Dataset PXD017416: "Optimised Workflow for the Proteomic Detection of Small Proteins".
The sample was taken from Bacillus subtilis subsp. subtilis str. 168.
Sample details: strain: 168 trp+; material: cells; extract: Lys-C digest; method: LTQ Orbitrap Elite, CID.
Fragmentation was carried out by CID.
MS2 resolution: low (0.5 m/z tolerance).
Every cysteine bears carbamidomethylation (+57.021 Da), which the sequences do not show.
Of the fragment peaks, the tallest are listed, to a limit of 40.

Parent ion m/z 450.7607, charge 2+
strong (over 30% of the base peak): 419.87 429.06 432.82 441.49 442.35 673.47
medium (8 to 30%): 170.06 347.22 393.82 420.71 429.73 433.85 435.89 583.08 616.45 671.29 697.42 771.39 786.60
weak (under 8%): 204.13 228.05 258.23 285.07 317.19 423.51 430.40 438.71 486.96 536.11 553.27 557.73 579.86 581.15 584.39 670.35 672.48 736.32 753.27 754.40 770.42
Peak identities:
204.13 → y2
228.05 → b2
285.07 → b3
317.19 → y3
393.82 → y8(2+)
430.40 → y4
441.49 → precursor-H2O(2+)
584.39 → b6
616.45 → y6
673.47 → y7
697.42 → b7
754.40 → b8
786.60 → y8
Leading candidate: [+43.0058]-ALGGEIIGK (probable)
Mods: carbamylation on the N-terminus | Chemical formula: C39H69N11O13 | Error: -0.9 ppm | Matched intensity: 38% | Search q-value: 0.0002 | Protein's organism: Bacillus subtilis | Observed mass: 899.507 Da